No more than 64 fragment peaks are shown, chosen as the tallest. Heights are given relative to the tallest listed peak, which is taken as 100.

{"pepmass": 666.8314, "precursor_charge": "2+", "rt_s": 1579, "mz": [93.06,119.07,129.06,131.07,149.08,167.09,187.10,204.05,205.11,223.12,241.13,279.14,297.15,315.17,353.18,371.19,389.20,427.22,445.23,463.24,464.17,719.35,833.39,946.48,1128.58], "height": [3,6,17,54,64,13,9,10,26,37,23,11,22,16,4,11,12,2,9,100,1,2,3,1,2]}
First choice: IGDTLNNTSNQR
Probability: 90%
Monoisotopic mass: 1331.6430 Da | Precursor mass error: +4.0 ppm | Intensity explained: 1% | Bonds covered: 3 of 11 | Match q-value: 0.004 | Organism: Plasmodium falciparum | Precursor neutral mass: 1331.648 Da
Assigned peaks:
m/z 719.35: y6
m/z 833.39: y7 +N
m/z 946.48: y8 +L

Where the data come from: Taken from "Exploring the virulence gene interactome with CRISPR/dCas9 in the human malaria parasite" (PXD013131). organism=Plasmodium falciparum 3D7. Sample conditions: strain: 3D7. The peptides result from digestion with trypsin. Tandem mass spectra were obtained on Q Exactive HF-X by means of HCD fragmentation.